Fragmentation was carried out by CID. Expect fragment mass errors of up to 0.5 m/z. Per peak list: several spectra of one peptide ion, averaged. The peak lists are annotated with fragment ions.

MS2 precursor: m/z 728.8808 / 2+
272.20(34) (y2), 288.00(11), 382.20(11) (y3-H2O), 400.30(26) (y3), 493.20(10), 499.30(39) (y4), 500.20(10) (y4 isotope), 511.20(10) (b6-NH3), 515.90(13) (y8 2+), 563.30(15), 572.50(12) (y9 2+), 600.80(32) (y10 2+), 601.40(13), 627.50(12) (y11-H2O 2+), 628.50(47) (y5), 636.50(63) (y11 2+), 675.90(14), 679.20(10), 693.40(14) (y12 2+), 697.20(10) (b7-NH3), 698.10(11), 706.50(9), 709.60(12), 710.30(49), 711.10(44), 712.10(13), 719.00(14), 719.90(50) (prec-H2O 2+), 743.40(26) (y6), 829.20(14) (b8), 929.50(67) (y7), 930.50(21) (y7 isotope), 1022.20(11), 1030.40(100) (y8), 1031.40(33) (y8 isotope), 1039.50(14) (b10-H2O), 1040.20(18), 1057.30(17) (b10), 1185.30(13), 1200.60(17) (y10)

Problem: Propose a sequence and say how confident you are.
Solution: ANAGLTWDEVKPR
Estimated confidence: 0.99